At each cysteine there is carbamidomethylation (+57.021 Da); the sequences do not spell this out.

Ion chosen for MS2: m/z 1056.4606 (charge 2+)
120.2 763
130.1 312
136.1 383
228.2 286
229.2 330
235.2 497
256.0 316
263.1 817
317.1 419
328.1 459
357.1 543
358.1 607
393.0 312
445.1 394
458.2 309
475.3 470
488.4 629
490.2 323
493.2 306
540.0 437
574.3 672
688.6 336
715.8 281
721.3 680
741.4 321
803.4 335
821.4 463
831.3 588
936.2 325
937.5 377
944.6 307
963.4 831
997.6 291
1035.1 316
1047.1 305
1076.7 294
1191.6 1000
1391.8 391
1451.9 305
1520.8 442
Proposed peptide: FDETVEAEDLCDAEELAR
ID confidence: 0.99
Calculated monoisotopic mass: 2110.9001 Da; Order not shown by the fragments: F1-D2, E3-T4, A7-E8, A13-E14, E15-R18
Fragment matches: 1191.6 (y10); 963.4 (y8); 263.1 (b2); 721.3 (b6); 574.3 (b5-H2O); 488.4 (y4); 235.2 (a2); 475.3 (b4-H2O); 1520.8 (y13); 1391.8 (y12); 688.6 (y6); 803.4 (y7); 493.2 (b4); 1076.7 (y9); 228.2 (y2-H2O)

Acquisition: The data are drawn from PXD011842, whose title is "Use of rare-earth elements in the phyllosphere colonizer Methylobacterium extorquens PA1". The sample under study is from Methylorubrum extorquens PA1. Experimental condition: strain: PA1; material: bacterial cells. Proteins were cut into peptides with trypsin. The peptide ions were fragmented by HCD; the mass spectrometer was Orbitrap Fusion. Fragment tolerance: 0.5 m/z.